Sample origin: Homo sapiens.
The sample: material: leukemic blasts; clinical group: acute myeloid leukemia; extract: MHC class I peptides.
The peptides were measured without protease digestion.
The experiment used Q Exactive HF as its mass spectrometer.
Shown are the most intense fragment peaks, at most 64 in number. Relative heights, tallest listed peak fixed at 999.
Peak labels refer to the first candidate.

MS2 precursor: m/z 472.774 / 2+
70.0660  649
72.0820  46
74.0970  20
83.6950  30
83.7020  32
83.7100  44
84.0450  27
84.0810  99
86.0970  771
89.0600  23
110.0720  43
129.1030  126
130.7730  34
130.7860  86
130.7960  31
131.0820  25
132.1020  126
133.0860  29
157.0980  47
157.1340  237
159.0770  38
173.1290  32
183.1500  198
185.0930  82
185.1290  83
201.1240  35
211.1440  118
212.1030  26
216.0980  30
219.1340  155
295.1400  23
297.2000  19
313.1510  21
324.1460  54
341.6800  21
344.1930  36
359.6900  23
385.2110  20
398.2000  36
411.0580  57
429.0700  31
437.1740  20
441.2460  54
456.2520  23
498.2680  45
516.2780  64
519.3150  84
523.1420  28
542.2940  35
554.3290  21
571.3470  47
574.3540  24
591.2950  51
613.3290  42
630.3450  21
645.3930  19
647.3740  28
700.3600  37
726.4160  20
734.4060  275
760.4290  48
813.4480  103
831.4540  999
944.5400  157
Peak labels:
y8	831.4540
imm L/I	86.0970
imm P	70.0660
y7	734.4060
a2	183.1500
prec	944.5400
y2	219.1340
y1	132.1020
b2	211.1440
b8	813.4480
imm K-NH3	84.0810
y5	519.3150
int PS	185.0930
int PSQK	441.2460
int PS-CO	157.0980
int PSQKTA	613.3290
int AS	159.0770
int SQK	344.1930
int PSQKT	542.2940
y2-H2O	201.1240
int SQ	216.0980
y6	647.3740
imm Q-NH3	84.0450
int AS-CO	131.0820
int PSQ-H2O	295.1400
int PSQ	313.1510
b5	554.3290
y6-NH3	630.3450
b7	726.4160
Leading candidate: LPSQKTASL (prob. 0.99)
Modified residues: none
Formula: C41H73N11O14
Share of listed intensity explained: 73%
Backbone bonds with an ion: 7 of 8
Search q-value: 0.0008
Species: Homo sapiens
Neutral mass: 943.533 Da
Stretches of unproven order: T6-A7